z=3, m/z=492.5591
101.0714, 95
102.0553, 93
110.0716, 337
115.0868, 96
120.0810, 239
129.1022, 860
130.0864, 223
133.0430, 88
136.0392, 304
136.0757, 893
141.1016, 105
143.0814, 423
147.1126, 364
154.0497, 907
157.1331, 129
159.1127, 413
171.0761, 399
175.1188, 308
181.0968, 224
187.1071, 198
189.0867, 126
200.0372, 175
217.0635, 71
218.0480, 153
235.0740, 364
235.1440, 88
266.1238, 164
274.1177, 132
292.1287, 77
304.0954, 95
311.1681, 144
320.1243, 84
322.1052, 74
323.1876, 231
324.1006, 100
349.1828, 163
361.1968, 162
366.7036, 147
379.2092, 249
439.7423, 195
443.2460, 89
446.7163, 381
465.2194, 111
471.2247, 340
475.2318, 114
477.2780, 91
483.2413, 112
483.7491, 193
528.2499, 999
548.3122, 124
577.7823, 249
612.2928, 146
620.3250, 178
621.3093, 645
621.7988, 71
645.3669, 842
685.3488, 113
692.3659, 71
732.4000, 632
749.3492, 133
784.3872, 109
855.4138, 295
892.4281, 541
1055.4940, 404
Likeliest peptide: SM(ox)SVYC(cam)SPAKSSR (99%)
Mods: oxidation on M2 and carbamidomethylation on C6
Monoisotopic mass: 1474.6544 Da
Matched intensity: 50%
Bond coverage: 10 of 12
Source protein: Sarcoplasmic/endoplasmic reticulum calcium ATPase 1 (Atp2a1, Q8R429)
Location: 493-505
Taxon: Mus musculus
Residues whose order the peaks leave open: S1-M2
Explained peaks: C(cam) immonium at 133.0430, Y immonium at 136.0757, internal-SV-28 at 159.1127, b2-64 at 171.0761, y1 at 175.1188, internal-SV at 187.1071, b2-18 at 217.0635, b2 at 235.0740, b3-18 at 304.0954, b3 at 322.1052, y6^2 at 323.1876, internal-YC(cam) at 324.1006, y3 at 349.1828, y7^2 at 366.7036, y8^2 at 446.7163, precursor-64^3 at 471.2247, y4 at 477.2780, y9^2 at 528.2499, y5 at 548.3122, y10^2 at 577.7823, y11-18^2 at 612.2928, y6 at 645.3669, y7 at 732.4000, y8 at 892.4281, y9 at 1055.4940

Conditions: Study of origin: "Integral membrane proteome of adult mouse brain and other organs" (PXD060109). Sampled organism(s): Mus musculus. Recorded for this sample: genotype: wild type; material: skeletal muscle; extract: integral membrane fraction (carbonate-extracted); time: adult. Protease for the digest: trypsin.